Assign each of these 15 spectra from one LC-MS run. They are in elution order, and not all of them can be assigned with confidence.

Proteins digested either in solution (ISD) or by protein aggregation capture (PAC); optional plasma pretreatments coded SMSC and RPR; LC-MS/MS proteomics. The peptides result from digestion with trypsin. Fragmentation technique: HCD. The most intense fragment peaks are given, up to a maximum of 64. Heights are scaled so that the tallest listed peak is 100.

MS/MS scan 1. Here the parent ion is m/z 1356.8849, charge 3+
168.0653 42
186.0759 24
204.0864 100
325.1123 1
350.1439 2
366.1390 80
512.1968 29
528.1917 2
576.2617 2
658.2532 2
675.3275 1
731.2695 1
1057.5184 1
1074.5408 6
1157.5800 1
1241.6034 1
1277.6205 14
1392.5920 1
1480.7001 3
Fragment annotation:
mz,ion
576.2617,y5
675.3275,y6 +V
168.0653,ox HexNAc-2H2O
186.0759,ox HexNAc-H2O
204.0864,ox HexNAc
366.1390,ox HexHexNAc
512.1968,ox HexHexNAcFuc
528.1917,ox Hex2HexNAc
1074.5408,Y0
1277.6205,Y1
1480.7001,Y2
Interpretation: NATLVNEADK with an N-glycan of about 2994 Da, composition not settled - 90%

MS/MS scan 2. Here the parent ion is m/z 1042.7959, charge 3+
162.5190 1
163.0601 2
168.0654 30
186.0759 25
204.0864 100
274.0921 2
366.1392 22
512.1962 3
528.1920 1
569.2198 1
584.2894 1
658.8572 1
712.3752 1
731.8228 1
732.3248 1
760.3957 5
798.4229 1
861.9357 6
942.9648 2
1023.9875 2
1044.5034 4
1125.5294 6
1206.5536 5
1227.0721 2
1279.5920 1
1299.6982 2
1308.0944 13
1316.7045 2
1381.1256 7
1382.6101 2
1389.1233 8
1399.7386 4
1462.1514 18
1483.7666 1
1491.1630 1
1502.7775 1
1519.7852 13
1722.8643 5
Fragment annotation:
mz,ion
584.2894,y5
798.4229,y7 +TL
168.0654,ox HexNAc-2H2O
186.0759,ox HexNAc-H2O
204.0864,ox HexNAc
366.1392,ox HexHexNAc
512.1962,ox HexHexNAcFuc
528.1920,ox Hex2HexNAc
658.8572,Y0++
760.3957,Y1++
861.9357,Y2++
942.9648,Y3++
1023.9875,Y4++
1316.7045,Y0
1519.7852,Y1
1722.8643,Y2
Interpretation: KLN[Glycan:HexNAc5Hex4Fuc1]YTLSQGHR - 90%
Modified residues: an N-glycan of composition HexNAc5Hex4Fuc1 on N3
Theoretical neutral mass: 3125.3658 Da
Precursor error: +0.0 ppm
Cleavages seen: 2 of 10

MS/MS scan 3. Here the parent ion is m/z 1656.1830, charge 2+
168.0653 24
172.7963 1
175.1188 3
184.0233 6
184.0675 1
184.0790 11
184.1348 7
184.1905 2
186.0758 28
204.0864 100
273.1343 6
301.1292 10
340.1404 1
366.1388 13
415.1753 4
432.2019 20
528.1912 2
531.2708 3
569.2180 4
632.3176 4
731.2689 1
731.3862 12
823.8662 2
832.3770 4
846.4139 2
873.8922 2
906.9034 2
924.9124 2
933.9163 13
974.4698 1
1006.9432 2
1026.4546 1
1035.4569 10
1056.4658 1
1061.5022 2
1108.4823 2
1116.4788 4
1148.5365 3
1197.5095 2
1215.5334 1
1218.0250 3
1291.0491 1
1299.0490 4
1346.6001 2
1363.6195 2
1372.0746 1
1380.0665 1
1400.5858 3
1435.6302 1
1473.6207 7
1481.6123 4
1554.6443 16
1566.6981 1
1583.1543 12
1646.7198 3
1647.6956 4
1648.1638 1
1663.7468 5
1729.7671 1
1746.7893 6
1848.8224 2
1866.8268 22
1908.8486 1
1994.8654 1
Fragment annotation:
mz,ion
175.1188,y1 +R
432.2019,y3 +PC[Carbamidomethyl]
531.2708,y4 +V
632.3176,y5 +T
731.3862,y6 +V
846.4139,y7 +D
974.4698,y8 +Q
1061.5022,y9 +S
1148.5365,y10 +S
1363.6195,y12 +TN
301.1292,b2 +HY
415.1753,y3-NH3
1346.6001,y12-NH3
1215.5334,b11-NH3
273.1343,a2
168.0653,ox HexNAc-2H2O
186.0758,ox HexNAc-H2O
204.0864,ox HexNAc
366.1388,ox HexHexNAc
528.1912,ox Hex2HexNAc
832.3770,Y0++
933.9163,Y1++
1006.9432,Y1+Fuc++
1035.4569,Y2++
1108.4823,Y2+Fuc++
1197.5095,Y4++
1663.7468,Y0
1866.8268,Y1
Interpretation: HYTNSSQDVTVPC[Carbamidomethyl]R, glycosylated (about 1648 Da of glycan, composition uncertain) - 90%

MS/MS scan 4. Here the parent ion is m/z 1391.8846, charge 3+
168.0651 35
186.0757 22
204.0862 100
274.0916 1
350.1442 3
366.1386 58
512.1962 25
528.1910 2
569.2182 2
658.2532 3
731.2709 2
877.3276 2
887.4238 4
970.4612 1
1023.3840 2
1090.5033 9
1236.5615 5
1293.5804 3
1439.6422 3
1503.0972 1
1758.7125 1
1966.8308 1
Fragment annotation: none
Interpretation: unknown

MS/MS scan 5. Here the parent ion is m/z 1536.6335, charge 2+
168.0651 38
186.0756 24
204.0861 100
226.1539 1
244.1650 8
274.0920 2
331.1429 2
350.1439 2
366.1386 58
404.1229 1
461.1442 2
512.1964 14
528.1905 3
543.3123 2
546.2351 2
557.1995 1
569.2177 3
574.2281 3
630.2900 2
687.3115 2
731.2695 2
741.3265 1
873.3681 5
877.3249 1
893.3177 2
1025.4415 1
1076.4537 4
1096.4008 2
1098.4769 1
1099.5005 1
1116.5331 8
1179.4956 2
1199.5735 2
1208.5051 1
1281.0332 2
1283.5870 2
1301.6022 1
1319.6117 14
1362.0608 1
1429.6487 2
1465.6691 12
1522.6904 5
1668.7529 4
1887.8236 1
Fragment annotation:
mz,ion
244.1650,y2 +PK
543.3123,y5 +LAD
404.1229,b3 +NEC[Carbamidomethyl]
461.1442,b4 +G
574.2281,b5 +I
687.3115,b6 +L
873.3681,b8 +AD
226.1539,y2-H2O
557.1995,b5-NH3
741.3265,b7-NH3
546.2351,a5
168.0651,ox HexNAc-2H2O
186.0756,ox HexNAc-H2O
204.0861,ox HexNAc
366.1386,ox HexHexNAc
512.1964,ox HexHexNAcFuc
528.1905,ox Hex2HexNAc
1116.5331,Y0
1319.6117,Y1
1465.6691,Y1+Fuc
1522.6904,Y2
1668.7529,Y2+Fuc
331.1429,int. C[Carbamidomethyl]GI
Interpretation: NEC[Carbamidomethyl]GILADPK carrying about 1956 Da of N-glycan of unsettled composition - 90%

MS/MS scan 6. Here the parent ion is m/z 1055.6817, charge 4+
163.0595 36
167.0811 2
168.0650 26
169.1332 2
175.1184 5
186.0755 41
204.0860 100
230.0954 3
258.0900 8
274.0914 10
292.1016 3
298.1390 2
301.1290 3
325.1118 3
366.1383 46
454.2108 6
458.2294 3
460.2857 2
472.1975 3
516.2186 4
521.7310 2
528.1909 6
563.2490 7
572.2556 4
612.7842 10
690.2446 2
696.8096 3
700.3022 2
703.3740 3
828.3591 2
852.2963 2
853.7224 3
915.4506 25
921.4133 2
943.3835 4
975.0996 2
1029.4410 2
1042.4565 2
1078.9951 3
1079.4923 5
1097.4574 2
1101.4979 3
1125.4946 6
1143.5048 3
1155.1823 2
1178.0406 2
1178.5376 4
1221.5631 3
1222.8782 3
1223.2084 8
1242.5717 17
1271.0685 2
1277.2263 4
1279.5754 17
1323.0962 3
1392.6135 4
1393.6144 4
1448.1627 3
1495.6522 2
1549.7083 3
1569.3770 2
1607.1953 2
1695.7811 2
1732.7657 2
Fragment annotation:
mz,ion
175.1184,y1 +R
460.2857,y4 +TAI
703.3740,y6 +QD
915.4506,y8 +PD
458.2294,y8++
1495.6522,y13
1042.4565,y18++
521.7310,y18++++
168.0650,ox HexNAc-2H2O
186.0755,ox HexNAc-H2O
204.0860,ox HexNAc
366.1383,ox HexHexNAc
528.1909,ox Hex2HexNAc
975.0996,Y3+++
1178.0406,Y0++
1279.5754,Y1++
1178.5376,Y0++ M+1
Interpretation: GLTFQQNASSM[Oxidation]C[Carbamidomethyl]VPDQDTAIR, glycosylated (about 1865 Da of glycan, composition uncertain) - 90%

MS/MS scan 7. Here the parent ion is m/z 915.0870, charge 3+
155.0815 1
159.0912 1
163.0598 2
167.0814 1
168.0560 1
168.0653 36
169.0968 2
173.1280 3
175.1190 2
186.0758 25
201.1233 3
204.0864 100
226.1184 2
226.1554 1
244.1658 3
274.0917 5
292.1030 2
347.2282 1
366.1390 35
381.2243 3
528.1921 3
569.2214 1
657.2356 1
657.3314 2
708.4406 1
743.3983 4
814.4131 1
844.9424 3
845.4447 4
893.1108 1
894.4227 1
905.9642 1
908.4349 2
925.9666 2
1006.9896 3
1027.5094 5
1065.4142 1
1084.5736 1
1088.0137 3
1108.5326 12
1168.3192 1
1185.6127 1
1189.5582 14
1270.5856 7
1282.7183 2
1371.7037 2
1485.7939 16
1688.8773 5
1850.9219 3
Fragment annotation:
mz,ion
244.1658,y2 +PK
381.2243,y3 +H
708.4406,y6 +TLI
226.1554,y2-H2O
168.0653,ox HexNAc-2H2O
186.0758,ox HexNAc-H2O
204.0864,ox HexNAc
366.1390,ox HexHexNAc
528.1921,ox Hex2HexNAc
743.3983,Y1++
844.9424,Y2++
925.9666,Y3++
1006.9896,Y4++
1088.0137,Y5++
1282.7183,Y0
1485.7939,Y1
1688.8773,Y2
1850.9219,Y3
845.4447,Y2++ M+1
Interpretation: AEFNITLIHPK carrying about 1461 Da of N-glycan of unsettled composition - 90%

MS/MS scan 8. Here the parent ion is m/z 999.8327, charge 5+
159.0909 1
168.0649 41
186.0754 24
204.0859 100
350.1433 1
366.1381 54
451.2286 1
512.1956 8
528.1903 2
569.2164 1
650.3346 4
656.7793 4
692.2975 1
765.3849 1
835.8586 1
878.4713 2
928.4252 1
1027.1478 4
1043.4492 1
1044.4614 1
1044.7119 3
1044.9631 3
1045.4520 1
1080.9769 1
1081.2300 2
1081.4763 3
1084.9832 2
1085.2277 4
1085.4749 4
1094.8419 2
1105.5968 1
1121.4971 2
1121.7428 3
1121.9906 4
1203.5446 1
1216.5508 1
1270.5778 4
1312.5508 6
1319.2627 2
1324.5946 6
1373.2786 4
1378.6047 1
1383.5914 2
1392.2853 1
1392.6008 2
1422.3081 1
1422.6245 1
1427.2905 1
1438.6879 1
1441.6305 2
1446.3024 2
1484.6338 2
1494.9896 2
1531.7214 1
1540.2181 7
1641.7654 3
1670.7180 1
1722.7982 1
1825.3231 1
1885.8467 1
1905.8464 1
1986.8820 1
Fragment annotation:
mz,ion
650.3346,y6
928.4252,y8 +YD
1043.4492,y9 +D
1312.5508,y12 +PGD
656.7793,y12++
1383.5914,y13 +A
692.2975,y13++
1484.6338,y14 +T
1670.7180,y15 +W
835.8586,y15++
451.2286,b4
765.3849,b8
878.4713,b9 +I
1105.5968,b11 +NL
168.0649,ox HexNAc-2H2O
186.0754,ox HexNAc-H2O
204.0859,ox HexNAc
366.1381,ox HexHexNAc
512.1956,ox HexHexNAcFuc
528.1903,ox Hex2HexNAc
1027.1478,Y1+++
1094.8419,Y2+++
1438.6879,Y0++
1540.2181,Y1++
1641.7654,Y2++
1722.7982,Y3++
159.0909,immonium W
Interpretation: AEIHGGSLINLTWTAPGDDYDHGTAHK with an N-glycan of about 2118 Da, composition not settled, taking the precursor as the M+1 isotope peak - 90%

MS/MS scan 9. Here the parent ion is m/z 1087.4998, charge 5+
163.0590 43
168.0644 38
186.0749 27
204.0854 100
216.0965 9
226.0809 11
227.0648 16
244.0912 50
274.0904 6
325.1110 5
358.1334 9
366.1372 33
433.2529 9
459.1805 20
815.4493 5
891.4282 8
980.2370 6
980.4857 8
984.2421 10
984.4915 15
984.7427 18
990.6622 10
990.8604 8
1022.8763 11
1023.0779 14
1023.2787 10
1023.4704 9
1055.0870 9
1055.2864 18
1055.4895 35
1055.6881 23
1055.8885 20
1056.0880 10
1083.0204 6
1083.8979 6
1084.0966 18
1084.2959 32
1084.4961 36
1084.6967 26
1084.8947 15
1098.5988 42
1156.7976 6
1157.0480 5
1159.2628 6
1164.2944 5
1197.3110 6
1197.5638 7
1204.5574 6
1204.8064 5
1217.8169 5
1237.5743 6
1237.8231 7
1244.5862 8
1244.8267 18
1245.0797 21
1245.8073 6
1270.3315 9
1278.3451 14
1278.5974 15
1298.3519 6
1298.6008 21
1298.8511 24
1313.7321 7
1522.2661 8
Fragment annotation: none
Interpretation: unidentified

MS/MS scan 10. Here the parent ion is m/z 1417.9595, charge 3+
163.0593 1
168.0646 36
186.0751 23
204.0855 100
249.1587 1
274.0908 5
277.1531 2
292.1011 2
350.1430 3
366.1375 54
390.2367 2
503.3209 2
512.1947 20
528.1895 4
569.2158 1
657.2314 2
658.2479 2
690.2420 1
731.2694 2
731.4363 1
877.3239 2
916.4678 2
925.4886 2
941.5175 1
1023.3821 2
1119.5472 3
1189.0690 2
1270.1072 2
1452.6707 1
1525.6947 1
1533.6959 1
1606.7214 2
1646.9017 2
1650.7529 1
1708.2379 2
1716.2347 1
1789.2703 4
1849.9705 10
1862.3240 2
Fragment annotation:
mz,ion
916.4678,y9
277.1531,b2 +YI
390.2367,b3 +I
503.3209,b4 +I
731.4363,b6 +LD
249.1587,a2
168.0646,ox HexNAc-2H2O
186.0751,ox HexNAc-H2O
204.0855,ox HexNAc
366.1375,ox HexHexNAc
512.1947,ox HexHexNAcFuc
528.1895,ox Hex2HexNAc
925.4886,Y1++
1189.0690,Y4++
1270.1072,Y5++
1646.9017,Y0
1849.9705,Y1
Interpretation: YIIILDPAISGNETK plus an N-glycan near 2604 Da; its composition is open, taking the precursor as the M+1 isotope peak - 90%

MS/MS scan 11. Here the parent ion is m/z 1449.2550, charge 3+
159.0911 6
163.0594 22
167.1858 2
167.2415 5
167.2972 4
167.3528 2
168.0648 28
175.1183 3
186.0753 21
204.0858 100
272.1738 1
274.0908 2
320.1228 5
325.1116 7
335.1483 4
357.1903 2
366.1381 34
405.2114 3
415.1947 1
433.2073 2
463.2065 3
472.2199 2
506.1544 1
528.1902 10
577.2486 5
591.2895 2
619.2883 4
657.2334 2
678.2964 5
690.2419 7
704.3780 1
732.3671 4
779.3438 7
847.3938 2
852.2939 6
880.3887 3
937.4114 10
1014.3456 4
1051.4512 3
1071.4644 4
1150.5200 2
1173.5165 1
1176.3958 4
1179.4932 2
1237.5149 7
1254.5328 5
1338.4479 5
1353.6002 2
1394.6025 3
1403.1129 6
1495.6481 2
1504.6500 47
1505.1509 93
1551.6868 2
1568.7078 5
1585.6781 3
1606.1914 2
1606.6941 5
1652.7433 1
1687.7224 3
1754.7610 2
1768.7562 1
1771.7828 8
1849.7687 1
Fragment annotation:
mz,ion
175.1183,y1 +R
335.1483,y2 +C[Carbamidomethyl]
463.2065,y3 +Q
577.2486,y4 +N
678.2964,y5 +T
779.3438,y6 +T
880.3887,y7 +T
937.4114,y8 +G
1051.4512,y9 +N
1150.5200,y10 +V
1568.7078,y14
320.1228,b3 +FDG
433.2073,b4 +L
619.2883,b5 +W
732.3671,b6 +I
847.3938,b7 +D
1237.5149,b10 +M[Oxidation]NE
1754.7610,b15
1551.6868,y14-NH3
415.1947,b4-H2O
1173.5165,b10-CH4SO
405.2114,a4
591.2895,a5
704.3780,a6
168.0648,ox HexNAc-2H2O
186.0753,ox HexNAc-H2O
204.0858,ox HexNAc
366.1381,ox HexHexNAc
528.1902,ox Hex2HexNAc
1403.1129,Y0++
1504.6500,Y1++
1606.1914,Y2++
357.1903,int. GLW
472.2199,int. DGLW
506.1544,int. DM[Oxidation]NE
159.0911,immonium W
1505.1509,Y1++ M+1
1606.6941,Y2++ M+1
Interpretation: FDGLWIDM[Oxidation]NEPSSFVNGTTTNQC[Carbamidomethyl]R carrying about 1541 Da of N-glycan of unsettled composition - 90%

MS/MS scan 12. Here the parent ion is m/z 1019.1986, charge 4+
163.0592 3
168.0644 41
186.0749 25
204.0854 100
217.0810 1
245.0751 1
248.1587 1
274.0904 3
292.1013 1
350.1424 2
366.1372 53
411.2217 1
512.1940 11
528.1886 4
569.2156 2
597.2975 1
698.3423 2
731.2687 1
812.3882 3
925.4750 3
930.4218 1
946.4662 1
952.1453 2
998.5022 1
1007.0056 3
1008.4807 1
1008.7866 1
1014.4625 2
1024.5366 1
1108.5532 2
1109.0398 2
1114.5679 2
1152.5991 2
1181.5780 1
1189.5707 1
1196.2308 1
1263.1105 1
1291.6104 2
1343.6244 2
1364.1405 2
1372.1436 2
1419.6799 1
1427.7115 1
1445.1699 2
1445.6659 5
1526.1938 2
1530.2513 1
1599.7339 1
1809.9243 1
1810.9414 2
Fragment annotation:
mz,ion
248.1587,y2 +TK
411.2217,y3 +Y
597.2975,y4 +W
698.3423,y5 +T
812.3882,y6 +N
925.4750,y7 +L
1024.5366,y8 +V
1152.5991,y9 +Q
168.0644,ox HexNAc-2H2O
186.0749,ox HexNAc-H2O
204.0854,ox HexNAc
274.0904,ox NeuAc-H2O
292.1013,ox NeuAc
366.1372,ox HexHexNAc
512.1940,ox HexHexNAcFuc
528.1886,ox Hex2HexNAc
1007.0056,Y1++
1108.5532,Y2++
1181.5780,Y2+Fuc++
1189.5707,Y3++
1809.9243,Y0
217.0810,int. DT
1810.9414,Y0 M+1
Interpretation: LN[Glycan:HexNAc5Hex5Fuc1NeuAc1]DTTLQVLNTWYTK selected as M+1 - 90%
Modified residues: an N-glycan of composition HexNAc5Hex5Fuc1NeuAc1 on N2
Theoretical neutral mass: 4071.7452 Da
Cleavages seen: 8 of 14

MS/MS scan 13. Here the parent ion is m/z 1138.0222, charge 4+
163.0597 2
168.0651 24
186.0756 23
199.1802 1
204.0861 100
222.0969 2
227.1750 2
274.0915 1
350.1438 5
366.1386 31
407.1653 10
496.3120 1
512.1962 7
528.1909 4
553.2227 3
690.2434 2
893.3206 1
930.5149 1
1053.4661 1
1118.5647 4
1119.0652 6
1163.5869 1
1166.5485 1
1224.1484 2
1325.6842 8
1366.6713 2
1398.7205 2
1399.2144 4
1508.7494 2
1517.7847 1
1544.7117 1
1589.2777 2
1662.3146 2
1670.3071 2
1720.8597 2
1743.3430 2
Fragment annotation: none
Interpretation: unknown

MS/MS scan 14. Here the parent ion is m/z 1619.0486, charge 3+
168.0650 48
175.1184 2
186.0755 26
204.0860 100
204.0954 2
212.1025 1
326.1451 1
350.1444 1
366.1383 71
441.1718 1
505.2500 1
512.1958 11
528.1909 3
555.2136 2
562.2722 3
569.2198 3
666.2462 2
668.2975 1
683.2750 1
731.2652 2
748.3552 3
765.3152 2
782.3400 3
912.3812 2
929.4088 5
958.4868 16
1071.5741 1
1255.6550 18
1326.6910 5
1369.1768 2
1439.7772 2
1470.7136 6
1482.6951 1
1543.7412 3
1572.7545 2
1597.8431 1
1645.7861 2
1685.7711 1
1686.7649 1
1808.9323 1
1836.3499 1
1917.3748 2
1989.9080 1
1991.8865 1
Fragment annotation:
mz,ion
175.1184,y1 +R
505.2500,y4 +GSW
562.2722,y5 +G
748.3552,y6 +W
958.4868,y8 +PI
1071.5741,y9 +I
1255.6550,y11 +PS
1326.6910,y12 +A
1439.7772,y13 +L
1597.8431,y15 +GT
1808.9323,y17 +PN
212.1025,b2 +NP
326.1451,b3 +N
555.2136,b5 +ND
683.2750,b6 +Q
782.3400,b7 +V
929.4088,b8 +F
1482.6951,b14
666.2462,b6-NH3
765.3152,b7-NH3
912.3812,b8-NH3
168.0650,ox HexNAc-2H2O
186.0755,ox HexNAc-H2O
204.0860,ox HexNAc
366.1383,ox HexHexNAc
512.1958,ox HexHexNAcFuc
528.1909,ox Hex2HexNAc
1369.1768,Y0++
1470.7136,Y1++
1543.7412,Y1+Fuc++
441.1718,int. PNND
668.2975,int. PNNDQV
Interpretation: NPNNDQVFPNGTLAPSIPIWGGSWR carrying about 2118 Da of N-glycan of unsettled composition - 90%

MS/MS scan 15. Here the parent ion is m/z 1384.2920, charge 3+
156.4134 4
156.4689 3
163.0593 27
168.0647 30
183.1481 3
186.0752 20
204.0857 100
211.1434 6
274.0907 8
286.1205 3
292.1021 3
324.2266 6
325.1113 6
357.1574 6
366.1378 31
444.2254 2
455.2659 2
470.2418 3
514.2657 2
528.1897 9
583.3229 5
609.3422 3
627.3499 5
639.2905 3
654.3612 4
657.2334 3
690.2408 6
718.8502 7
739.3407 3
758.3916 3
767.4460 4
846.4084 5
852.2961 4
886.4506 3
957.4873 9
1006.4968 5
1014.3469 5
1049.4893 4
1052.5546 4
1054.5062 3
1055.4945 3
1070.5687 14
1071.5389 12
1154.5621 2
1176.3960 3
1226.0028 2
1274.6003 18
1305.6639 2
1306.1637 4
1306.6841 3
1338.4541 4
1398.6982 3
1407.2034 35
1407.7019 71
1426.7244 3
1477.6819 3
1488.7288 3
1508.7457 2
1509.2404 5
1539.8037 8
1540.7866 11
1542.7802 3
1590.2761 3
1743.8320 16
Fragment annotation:
mz,ion
846.4084,y8
514.2657,b5
627.3499,b6 +L
758.3916,b7 +M
886.4506,b8 +Q
957.4873,b9 +A
1070.5687,b10 +L
1426.7244,b14
1539.8037,b15 +L
1054.5062,y10-NH3
286.1205,b3-H2O
609.3422,b6-H2O
1052.5546,b10-H2O
168.0647,ox HexNAc-2H2O
186.0752,ox HexNAc-H2O
204.0857,ox HexNAc
366.1378,ox HexHexNAc
528.1897,ox Hex2HexNAc
1305.6639,Y0++
1407.2034,Y1++
1508.7457,Y2++
183.1481,int. PL-CO
211.1434,int. PL
324.2266,int. PLL
357.1574,int. PMQ
444.2254,int. LMQA
455.2659,int. PLLM
470.2418,int. PMGAL
583.3229,int. PLLMQ
639.2905,int. PQGPMQ
654.3612,int. PLLMQA
1306.1637,Y0++ M+1
1407.7019,Y1++ M+1
1509.2404,Y2++ M+1
Interpretation: MATPLLMQALPMGALPQGPMQNATK plus an N-glycan near 1541 Da; its composition is open - 90%